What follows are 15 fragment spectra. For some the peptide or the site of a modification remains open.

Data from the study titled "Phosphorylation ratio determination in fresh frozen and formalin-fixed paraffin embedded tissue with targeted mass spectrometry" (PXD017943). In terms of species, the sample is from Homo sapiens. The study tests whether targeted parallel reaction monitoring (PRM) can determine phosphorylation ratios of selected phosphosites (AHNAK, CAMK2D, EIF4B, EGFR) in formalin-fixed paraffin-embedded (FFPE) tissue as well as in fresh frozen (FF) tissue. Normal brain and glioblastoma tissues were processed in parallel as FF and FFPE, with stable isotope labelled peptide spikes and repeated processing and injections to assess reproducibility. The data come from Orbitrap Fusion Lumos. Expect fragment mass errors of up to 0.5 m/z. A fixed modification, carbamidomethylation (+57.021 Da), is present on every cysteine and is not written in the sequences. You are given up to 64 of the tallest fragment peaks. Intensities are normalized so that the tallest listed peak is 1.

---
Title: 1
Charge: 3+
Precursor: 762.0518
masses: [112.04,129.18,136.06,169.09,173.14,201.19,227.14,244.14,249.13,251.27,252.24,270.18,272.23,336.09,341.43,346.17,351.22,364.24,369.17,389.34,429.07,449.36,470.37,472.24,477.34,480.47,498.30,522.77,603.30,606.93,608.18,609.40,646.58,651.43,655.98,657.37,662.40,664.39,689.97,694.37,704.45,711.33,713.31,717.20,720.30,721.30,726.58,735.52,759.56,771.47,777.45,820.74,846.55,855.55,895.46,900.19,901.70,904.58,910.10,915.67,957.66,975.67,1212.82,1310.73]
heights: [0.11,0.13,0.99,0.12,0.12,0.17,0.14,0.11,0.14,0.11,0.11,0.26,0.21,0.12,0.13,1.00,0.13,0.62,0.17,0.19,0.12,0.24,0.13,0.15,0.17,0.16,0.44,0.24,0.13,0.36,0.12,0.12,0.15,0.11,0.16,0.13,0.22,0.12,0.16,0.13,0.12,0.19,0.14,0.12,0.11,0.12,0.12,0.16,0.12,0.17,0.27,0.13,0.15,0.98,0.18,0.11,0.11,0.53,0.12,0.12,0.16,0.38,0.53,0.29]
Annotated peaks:
272.23: y2 +PR
472.24: y4 +SL
609.40: y5 +H
777.45: y7 +PA
389.34: y7 2+
975.67: y9 +PT
1310.73: y12 +PAS(ph)
655.98: y12 2+
720.30: y13 2+ +E
820.74: y15 2+ +TV
904.58: y17 2+ +PA
201.19: b2 +LS
364.24: b3 +Y
477.34: b4 +L
662.40: y6-H2O
771.47: y15-H3PO4 2+
855.55: y17-H3PO4 2+
346.17: b3-H2O
901.70: b18-H3PO4 2+
173.14: a2
449.36: a4
136.06: immonium Y
Proposed sequence: LSYLPATVEPAS(ph)PTPAHSLPR [80%]; or LSYLPATVEPASPT(ph)PAHSLPR [15%]
From protein: Sphingosine kinase 2 (SPHK2, Q9NRA0) | Taxon: Homo sapiens

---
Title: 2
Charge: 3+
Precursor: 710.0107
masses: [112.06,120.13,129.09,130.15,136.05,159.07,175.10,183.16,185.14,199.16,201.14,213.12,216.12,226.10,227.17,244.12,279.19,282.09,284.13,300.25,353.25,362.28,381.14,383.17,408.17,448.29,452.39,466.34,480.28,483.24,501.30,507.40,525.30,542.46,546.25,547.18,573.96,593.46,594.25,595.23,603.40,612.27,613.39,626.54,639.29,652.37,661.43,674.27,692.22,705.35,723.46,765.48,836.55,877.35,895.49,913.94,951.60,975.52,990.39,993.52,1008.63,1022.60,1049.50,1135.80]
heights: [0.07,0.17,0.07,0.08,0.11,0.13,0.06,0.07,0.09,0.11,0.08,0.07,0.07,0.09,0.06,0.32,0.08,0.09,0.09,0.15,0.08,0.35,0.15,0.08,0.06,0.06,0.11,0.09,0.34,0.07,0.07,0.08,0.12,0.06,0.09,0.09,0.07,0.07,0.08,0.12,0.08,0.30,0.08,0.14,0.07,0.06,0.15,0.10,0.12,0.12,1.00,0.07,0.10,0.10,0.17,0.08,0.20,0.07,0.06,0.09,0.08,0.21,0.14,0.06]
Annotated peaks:
626.54: y5
723.46: y6 +P
362.28: y6 2+
836.55: y7 +I
951.60: y8 +D
1022.60: y9 +A
1135.80: y10 +L
661.43: y11 2+ +W
993.52: b8
129.09: y1-H2O
130.15: y1-NH3
652.37: y11-H2O 2+
525.30: b5-H3PO4
895.49: b8-H3PO4
216.12: a2
595.23: a5
226.10: b2-H2O or y2-H2O
244.12: b2 or y2
705.35: y12 2+ or y6-H2O
159.07: immonium W
Proposed sequence: NEPTT(ph)PSWLADIPPWVPK [55%]; or NEPTTPS(ph)WLADIPPWVPK [30%]; or NEPT(ph)TPSWLADIPPWVPK [15%]
From protein: Microtubule-associated protein 1A (MAP1A, P78559) | Taxon: Homo sapiens

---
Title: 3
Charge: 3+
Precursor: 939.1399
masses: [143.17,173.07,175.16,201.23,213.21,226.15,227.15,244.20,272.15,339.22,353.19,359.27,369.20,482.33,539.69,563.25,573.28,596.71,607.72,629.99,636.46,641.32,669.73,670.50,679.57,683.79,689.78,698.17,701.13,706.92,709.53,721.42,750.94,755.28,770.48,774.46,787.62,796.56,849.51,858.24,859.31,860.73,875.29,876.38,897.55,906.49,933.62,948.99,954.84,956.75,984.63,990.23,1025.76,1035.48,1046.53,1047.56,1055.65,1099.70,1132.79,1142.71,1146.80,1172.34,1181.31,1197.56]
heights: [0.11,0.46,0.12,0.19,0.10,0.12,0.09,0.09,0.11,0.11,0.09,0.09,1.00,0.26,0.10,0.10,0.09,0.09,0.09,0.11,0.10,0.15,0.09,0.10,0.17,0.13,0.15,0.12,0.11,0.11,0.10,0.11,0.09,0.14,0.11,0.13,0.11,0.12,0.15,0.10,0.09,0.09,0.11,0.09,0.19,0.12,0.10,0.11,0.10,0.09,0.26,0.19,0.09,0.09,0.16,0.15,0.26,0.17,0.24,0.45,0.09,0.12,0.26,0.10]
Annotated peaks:
175.16: y1 +R
272.15: y2 +P
369.20: y3 +P
482.33: y4 +I
709.53: y6 +NI
796.56: y7 +S
897.55: y8 +T
984.63: y9 +S
1055.65: y10 +A
1142.71: y11 +S
990.23: y20 2+
689.78: y21 3+ +S
1132.79: y23 2+ +PT
1181.31: y24 2+ +P
201.23: b2 +TV
173.07: a2
Proposed sequence: TVSS(ph)PPTSPRPGSAATVSASTSNIIPPR [60%]; or TVSSPPTS(ph)PRPGSAATVSASTSNIIPPR [20%]; or TVS(ph)SPPTSPRPGSAATVSASTSNIIPPR [15%]
From protein: Signal recognition particle subunit SRP72 (SRP72, O76094) | Taxon: Homo sapiens

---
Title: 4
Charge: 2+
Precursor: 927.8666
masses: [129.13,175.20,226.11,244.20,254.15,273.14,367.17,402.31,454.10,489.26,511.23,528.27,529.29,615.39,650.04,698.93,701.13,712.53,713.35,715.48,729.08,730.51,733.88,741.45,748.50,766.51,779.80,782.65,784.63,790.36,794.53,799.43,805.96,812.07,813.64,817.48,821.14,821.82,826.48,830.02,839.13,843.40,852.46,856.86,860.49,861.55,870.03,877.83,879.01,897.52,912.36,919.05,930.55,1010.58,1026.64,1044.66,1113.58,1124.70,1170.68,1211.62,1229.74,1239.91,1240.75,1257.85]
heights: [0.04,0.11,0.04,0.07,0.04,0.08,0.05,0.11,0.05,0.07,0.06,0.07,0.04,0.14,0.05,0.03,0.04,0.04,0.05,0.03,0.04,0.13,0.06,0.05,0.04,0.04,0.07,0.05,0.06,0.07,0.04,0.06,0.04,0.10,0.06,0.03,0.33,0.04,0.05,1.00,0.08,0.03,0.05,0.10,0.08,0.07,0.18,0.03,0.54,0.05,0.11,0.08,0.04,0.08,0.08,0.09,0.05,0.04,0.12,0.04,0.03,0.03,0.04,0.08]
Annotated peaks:
175.20: y1 +R
713.35: y6
273.14: b3 +TGN
860.49: b9
730.51: y7-H3PO4
897.52: y8-H3PO4
1010.58: y9-H3PO4
1124.70: y10-H3PO4
528.27: b6-H2O
843.40: b9-NH3
402.31: y3 or b4
615.39: y6-H3PO4 or b7-H2O
879.01: precursor-H3PO4 2+
919.05: precursor-H2O 2+
Proposed sequence: TGNESGSNLS(ph)DS(ph)GSVKR [55%]; or TGNESGS(ph)NLSDS(ph)GSVKR [25%]; or TGNESGSNLS(ph)DSGS(ph)VKR [10%]
From protein: CAP-Gly domain-containing linker protein 2 (CLIP2, Q9UDT6) | Taxon: Homo sapiens

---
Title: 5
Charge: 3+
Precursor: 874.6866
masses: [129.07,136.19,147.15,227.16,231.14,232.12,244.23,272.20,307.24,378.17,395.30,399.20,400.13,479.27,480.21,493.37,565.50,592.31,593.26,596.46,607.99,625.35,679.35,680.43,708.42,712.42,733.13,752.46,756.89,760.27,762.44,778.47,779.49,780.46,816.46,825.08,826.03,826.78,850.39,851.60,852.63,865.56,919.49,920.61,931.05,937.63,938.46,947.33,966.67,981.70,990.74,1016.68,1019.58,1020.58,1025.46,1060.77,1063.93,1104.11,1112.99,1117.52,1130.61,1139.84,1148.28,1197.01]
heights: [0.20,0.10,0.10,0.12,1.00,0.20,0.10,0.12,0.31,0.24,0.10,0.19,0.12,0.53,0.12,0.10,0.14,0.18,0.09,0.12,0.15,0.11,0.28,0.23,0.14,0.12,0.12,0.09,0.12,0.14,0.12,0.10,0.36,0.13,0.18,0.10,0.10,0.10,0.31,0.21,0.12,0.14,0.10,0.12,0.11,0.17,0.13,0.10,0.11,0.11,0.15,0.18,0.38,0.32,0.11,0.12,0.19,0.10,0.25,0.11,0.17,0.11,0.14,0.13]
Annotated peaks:
147.15: y1 +K
307.24: y2 +C
378.17: y3 +A
479.27: y4 +T
592.31: y5 +L
679.35: y6 +S
778.47: y7 +V
1117.52: y10 +GS(ph)D
493.37: b5
708.42: b7 +SQ
779.49: b8 +A
850.39: b9 +A
865.56: b17 2+
1019.58: y10-H3PO4
919.49: b10-H2O
816.46: b17-H3PO4 2+
136.19: immonium Y
480.21: y4 13C
593.26: y5 13C
780.46: b8 13C
Proposed sequence: KGGSYSQAASSDS(ph)AQGS(ph)DVSLTACK [75%]; or KGGSYSQAASS(ph)DSAQGS(ph)DVSLTACK [15%]; or KGGSYSQAAS(ph)SDSAQGS(ph)DVSLTACK [5%]

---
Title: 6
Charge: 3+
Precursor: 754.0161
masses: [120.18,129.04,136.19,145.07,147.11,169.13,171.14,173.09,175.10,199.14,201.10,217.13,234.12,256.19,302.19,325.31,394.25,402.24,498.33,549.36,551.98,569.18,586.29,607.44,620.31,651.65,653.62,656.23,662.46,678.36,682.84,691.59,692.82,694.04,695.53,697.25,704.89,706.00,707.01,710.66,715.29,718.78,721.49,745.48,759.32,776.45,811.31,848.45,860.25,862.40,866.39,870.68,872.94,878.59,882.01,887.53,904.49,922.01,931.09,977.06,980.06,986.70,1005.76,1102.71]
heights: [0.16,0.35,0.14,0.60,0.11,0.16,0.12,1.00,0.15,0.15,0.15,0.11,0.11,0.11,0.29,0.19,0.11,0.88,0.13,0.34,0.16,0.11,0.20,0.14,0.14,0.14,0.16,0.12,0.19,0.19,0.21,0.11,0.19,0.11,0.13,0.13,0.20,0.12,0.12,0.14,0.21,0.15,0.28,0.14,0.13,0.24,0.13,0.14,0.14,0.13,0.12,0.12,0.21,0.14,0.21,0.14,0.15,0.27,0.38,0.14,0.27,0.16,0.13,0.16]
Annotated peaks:
147.11: y1 +K
234.12: y2 +S
402.24: y4 +PA
549.36: y5 +F
662.46: y6 +L
776.45: y7 +N
904.49: y8 +Q
1102.71: y10 +PT
551.98: y10 2+
882.01: y15 2+
980.06: y17 2+ +PV
173.09: b2 +TA
302.19: b3 +E
498.33: b5 +PV
129.04: y1-H2O
217.13: y2-NH3
887.53: y8-NH3
586.29: y11-H3PO4 2+
931.09: y17-H3PO4 2+
145.07: a2
862.40: a8
721.49: precursor-H3PO4 3+
120.18: immonium F
Proposed sequence: TAEPVKS(ph)PTS(ph)PTQNLFPASK [90%]
From protein: Transcription factor SOX-6 (SOX6, P35712) | Taxon: Homo sapiens

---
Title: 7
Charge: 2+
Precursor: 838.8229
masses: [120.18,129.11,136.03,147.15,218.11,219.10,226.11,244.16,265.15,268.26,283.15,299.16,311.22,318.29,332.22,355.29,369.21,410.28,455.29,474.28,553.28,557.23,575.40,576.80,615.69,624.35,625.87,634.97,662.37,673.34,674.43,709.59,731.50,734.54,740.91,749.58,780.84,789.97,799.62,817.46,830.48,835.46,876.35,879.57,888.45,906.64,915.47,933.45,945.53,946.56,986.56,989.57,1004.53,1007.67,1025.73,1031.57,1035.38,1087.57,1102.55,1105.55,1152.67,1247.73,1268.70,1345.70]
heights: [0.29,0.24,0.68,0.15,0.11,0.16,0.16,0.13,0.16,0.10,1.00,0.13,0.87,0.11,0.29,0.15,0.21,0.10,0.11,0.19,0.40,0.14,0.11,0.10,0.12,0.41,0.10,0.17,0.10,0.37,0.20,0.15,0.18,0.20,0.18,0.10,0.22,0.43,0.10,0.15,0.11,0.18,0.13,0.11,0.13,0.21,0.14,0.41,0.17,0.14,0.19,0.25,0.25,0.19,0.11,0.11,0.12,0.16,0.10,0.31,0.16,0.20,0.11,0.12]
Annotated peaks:
147.15: y1 +K
218.11: y2 +A
355.29: y3 +H
553.28: y5 +PT
1031.57: y9
1102.55: y10 +A
311.22: b2 +FY
474.28: b3 +Y
575.40: b4 +T
129.11: y1-H2O
709.59: y7-H3PO4
876.35: y8-H3PO4
933.45: y9-H3PO4
1004.53: y10-H3PO4
1105.55: y11-H3PO4
1268.70: y12-H3PO4
634.97: y12-H3PO4 2+
557.23: b4-H2O
283.15: a2
789.97: precursor-H3PO4 2+
136.03: immonium Y
Proposed sequence: FYYTAGS(ph)SS(ph)PTHAK [65%]; or FYYTAGSS(ph)S(ph)PTHAK [20%]; or FYYTAGS(ph)S(ph)SPTHAK [5%]
From protein: Claudin-11 (CLDN11, O75508) | Taxon: Homo sapiens

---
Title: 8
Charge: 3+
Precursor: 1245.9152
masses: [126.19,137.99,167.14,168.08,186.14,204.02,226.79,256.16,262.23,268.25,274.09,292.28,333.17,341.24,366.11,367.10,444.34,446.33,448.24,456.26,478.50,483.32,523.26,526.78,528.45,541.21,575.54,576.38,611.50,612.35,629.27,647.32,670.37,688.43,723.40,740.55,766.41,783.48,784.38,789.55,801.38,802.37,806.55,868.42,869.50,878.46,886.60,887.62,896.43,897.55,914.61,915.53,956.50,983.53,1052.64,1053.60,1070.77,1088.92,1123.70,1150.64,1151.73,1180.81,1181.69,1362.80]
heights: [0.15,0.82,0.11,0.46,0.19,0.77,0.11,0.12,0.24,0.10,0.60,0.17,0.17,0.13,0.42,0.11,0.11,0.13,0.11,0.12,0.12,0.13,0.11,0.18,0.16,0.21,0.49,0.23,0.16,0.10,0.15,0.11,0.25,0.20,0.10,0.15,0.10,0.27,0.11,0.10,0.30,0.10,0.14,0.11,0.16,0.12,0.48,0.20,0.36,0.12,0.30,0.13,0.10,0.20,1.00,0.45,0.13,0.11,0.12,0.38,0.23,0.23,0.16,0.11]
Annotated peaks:
262.23: y2 +SR
333.17: y3 +A
167.14: y3 2+
446.33: y4 +L
575.54: y5 +E
789.55: y7 +TL
886.60: y8 +P
1150.64: y10 +PS(ph)
611.50: y11 2+ +A
1088.92: y21 2+
274.09: b3 +EGS
444.34: b5 +LG
801.38: b8 +DEL
914.61: b9 +L
869.50: y8-NH3
478.50: y9-H3PO4 2+
1052.64: y10-H3PO4
1123.70: y11-H3PO4
1180.81: y12-H3PO4
256.16: b3-H2O
896.43: b9-H2O
688.43: y6 or b7
576.38: y5 13C
802.37: b8 13C
887.62: y8 13C
897.55: b9-H2O 13C
915.53: b9 13C
1151.73: y10 13C
Proposed sequence: EGSLGDELLPLGYSEPEQQEGASAGAPS(ph)PTLELASR [98%]
From protein: BTB/POZ domain-containing protein KCTD12 (KCTD12, Q96CX2) | Taxon: Homo sapiens

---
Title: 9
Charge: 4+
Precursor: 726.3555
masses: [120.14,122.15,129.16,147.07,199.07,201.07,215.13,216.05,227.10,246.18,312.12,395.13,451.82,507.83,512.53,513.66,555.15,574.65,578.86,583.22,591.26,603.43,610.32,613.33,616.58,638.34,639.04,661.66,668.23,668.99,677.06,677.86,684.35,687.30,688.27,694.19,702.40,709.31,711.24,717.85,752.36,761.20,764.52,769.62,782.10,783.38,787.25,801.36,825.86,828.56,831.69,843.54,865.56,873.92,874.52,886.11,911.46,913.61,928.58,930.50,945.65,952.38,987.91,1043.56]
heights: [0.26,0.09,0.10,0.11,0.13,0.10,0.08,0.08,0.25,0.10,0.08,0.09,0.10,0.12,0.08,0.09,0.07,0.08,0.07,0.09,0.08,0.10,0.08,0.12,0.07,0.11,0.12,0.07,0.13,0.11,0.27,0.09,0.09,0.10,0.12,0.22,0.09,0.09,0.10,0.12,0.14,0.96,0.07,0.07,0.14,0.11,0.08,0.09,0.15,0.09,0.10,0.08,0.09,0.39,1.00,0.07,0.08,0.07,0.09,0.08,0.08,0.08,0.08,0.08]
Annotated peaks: none
Proposed sequence: no reliable match

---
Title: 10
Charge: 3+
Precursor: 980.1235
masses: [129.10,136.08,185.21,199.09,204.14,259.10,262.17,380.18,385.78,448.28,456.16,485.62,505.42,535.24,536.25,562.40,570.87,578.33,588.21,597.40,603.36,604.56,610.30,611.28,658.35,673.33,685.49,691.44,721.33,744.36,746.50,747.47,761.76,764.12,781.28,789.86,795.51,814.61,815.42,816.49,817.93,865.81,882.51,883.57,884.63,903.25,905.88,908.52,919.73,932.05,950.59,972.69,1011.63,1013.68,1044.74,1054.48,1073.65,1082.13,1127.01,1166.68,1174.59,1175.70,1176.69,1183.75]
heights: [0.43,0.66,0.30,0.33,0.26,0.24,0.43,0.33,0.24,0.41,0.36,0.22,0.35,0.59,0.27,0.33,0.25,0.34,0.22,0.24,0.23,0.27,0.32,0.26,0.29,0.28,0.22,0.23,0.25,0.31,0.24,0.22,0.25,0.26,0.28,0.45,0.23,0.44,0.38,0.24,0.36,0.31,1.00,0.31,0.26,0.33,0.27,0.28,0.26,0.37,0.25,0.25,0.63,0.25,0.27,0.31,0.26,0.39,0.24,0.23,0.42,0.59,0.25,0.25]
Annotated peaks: none
Proposed sequence: none found

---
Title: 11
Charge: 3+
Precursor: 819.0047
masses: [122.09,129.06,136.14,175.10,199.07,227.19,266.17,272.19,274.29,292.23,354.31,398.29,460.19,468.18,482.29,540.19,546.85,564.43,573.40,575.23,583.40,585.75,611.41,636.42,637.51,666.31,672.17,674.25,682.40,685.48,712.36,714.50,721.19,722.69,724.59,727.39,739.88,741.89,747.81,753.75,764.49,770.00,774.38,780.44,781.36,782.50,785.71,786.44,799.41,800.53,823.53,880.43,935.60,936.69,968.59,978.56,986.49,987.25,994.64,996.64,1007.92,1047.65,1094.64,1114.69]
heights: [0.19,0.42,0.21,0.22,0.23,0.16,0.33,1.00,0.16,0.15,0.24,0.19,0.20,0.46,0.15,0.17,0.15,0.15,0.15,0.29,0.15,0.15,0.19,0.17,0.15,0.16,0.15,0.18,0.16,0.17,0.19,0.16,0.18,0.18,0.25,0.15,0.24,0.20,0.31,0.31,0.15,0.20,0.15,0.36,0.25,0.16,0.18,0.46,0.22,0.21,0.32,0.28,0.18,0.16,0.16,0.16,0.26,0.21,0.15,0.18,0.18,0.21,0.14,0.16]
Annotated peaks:
175.10: y1 +R
272.19: y2 +P
540.19: y4 +TS(ph)
712.36: y6 +GD
354.31: b3 +TDH
482.29: b5 +GA
611.41: b6 +E
724.59: b7 +I
986.49: b9 +VY
1114.69: b10 +K
880.43: y8-H3PO4
199.07: b2-H2O
968.59: b9-H2O
823.53: b8 or b15-H3PO4 2+
978.56: y8 or y16-H2O 2+
786.44: precursor-H3PO4 3+
136.14: immonium Y
Proposed sequence: TDHGAEIVYKS(ph)PVVS(ph)GDTS(ph)PR [85%]; or TDHGAEIVYKS(ph)PVVSGDT(ph)S(ph)PR [5%]; or TDHGAEIVYKS(ph)PVVS(ph)GDT(ph)SPR [5%]
From protein: Microtubule-associated protein tau (MAPT, P10636) | Taxon: Homo sapiens

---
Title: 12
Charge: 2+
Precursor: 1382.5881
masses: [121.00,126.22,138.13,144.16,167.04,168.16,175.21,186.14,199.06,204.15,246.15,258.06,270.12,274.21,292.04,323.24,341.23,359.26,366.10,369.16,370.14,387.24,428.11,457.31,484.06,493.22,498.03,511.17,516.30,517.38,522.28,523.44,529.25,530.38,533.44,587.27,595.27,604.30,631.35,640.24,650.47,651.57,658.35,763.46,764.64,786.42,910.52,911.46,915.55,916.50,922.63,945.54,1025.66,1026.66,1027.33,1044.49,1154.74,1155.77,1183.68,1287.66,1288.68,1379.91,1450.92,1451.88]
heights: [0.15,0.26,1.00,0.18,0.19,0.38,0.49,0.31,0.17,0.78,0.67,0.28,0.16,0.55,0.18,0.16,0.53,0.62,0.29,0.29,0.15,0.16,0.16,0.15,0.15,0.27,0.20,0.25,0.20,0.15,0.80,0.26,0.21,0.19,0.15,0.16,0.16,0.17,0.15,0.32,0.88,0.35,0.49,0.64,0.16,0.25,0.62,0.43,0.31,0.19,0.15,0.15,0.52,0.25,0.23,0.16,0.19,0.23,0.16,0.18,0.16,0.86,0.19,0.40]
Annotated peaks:
175.21: y1 +R
246.15: y2 +A
359.26: y3 +I
522.28: y4 +Y
650.47: y5 +Q
763.46: y6 +I
910.52: y7 +F
1025.66: y8 +D
1379.91: y11 +PQE
292.04: b3-H2O
428.11: b5-H3PO4
529.25: b6-H3PO4
658.35: b7-H3PO4
786.42: b8-H3PO4
1044.49: b10-H3PO4
1287.66: b13-H3PO4
341.23: b4-H3PO4 or y3-H2O
1154.74: y9 or y20-H2O 2+
523.44: y4 13C
651.57: y5 13C
764.64: y6 13C
911.46: y7 13C
1026.66: y8 13C
1288.68: b13-H3PO4 13C
Proposed sequence: AAS(ph)ESTEQEEGDAPQEDFIQYIAR [75%]; or AASES(ph)TEQEEGDAPQEDFIQYIAR [20%]; or AASEST(ph)EQEEGDAPQEDFIQYIAR [5%]
From protein: Voltage-dependent calcium channel beta subunit-associated regulatory protein (CBARP, Q8N350) | Taxon: Homo sapiens

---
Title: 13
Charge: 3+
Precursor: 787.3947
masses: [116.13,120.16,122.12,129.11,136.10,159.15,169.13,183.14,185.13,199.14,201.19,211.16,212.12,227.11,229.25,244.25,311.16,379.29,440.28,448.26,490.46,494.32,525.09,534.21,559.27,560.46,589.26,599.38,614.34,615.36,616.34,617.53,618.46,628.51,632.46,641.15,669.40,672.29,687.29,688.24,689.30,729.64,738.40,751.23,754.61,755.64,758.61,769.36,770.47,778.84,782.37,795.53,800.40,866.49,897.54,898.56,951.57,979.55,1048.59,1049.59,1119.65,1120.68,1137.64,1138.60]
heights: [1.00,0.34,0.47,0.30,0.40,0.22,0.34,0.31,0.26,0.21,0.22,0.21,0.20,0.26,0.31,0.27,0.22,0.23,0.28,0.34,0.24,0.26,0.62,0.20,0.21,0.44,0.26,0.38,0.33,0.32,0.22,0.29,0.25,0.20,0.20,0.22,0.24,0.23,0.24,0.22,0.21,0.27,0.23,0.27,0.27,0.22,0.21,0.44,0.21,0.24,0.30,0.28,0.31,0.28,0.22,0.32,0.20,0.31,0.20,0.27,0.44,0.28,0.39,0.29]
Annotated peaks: none
Proposed sequence: no peptide assigned

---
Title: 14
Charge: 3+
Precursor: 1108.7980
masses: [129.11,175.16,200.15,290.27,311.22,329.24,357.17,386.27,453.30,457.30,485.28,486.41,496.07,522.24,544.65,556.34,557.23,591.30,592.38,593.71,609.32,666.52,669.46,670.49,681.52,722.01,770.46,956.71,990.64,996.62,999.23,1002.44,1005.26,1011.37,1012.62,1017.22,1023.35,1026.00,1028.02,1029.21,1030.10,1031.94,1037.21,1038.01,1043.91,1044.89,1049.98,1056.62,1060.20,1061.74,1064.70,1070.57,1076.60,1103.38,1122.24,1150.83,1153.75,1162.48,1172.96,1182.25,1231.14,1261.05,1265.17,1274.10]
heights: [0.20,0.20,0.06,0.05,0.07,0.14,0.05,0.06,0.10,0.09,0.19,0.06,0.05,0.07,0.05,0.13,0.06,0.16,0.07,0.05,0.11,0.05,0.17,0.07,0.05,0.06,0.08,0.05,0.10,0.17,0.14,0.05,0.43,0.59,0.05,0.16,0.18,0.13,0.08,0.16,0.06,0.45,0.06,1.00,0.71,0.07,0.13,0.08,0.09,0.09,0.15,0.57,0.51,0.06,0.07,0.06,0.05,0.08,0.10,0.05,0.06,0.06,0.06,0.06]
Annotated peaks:
175.16: y1 +R
290.27: y2 +D
453.30: y3 +Y
593.71: y9 2+
200.15: b2 +KA
329.24: b3 +E
386.27: b4 +G
485.28: b5 +V
556.34: b6 +A
669.46: b7 +L
770.46: b8 +T
1056.62: b11 +NAT
522.24: y4-H3PO4
609.32: y5-H3PO4
666.52: y12-H3PO4 2+
311.22: b3-H2O
457.30: a5
1076.60: precursor-H3PO4 3+
486.41: b5 13C
557.23: b6 13C
670.49: b7 13C
Proposed sequence: KAEGVALTNATGAVES(ph)TSQAGDRGS(ph)VSS(ph)YDR [20%]; or KAEGVALTNATGAVESTS(ph)QAGDRGS(ph)VSS(ph)YDR [20%]; or KAEGVALTNATGAVES(ph)TSQAGDRGSVS(ph)S(ph)YDR [10%]; or KAEGVALTNATGAVEST(ph)SQAGDRGS(ph)VSS(ph)YDR [10%]

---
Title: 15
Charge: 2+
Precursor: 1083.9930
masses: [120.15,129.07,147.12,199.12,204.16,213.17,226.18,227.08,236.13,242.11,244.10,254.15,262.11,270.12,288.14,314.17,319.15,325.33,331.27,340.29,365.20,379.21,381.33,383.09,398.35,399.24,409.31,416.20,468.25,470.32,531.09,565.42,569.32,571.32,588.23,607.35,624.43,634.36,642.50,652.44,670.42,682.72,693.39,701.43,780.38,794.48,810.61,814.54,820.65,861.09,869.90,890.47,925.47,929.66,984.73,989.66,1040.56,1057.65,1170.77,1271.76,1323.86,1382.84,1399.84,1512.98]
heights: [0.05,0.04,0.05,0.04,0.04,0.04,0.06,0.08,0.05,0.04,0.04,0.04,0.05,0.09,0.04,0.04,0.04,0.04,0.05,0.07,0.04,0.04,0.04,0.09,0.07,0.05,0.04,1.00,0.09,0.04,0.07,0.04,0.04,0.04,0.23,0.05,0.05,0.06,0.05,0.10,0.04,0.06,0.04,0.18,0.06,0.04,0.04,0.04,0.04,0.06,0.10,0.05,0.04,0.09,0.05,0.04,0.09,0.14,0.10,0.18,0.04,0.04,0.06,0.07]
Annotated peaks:
147.12: y1 +K
262.11: y2 +D
319.15: y3 +G
416.20: y4 +P
588.23: y6 +GD
701.43: y7 +L
814.54: y8 +I
929.66: y9 +D
1057.65: y10 +Q
1170.77: y11 +L
1271.76: y12 +T
1399.84: y13 +Q
1512.98: y14 +L
869.90: y16 2+ +PE
398.35: y4-H2O
571.32: y6-NH3
1040.56: y10-NH3
1382.84: y13-NH3
331.27: b4-H3PO4
670.42: b7-H3PO4
227.08: a2
314.17: a3
Proposed sequence: S(ph)SSSPELQTLQDILGDPGDK [45%]; or SSSS(ph)PELQTLQDILGDPGDK [30%]; or SSS(ph)SPELQTLQDILGDPGDK [15%]; or SS(ph)SSPELQTLQDILGDPGDK [10%]
From protein: Tuberin (TSC2, P49815) | Taxon: Homo sapiens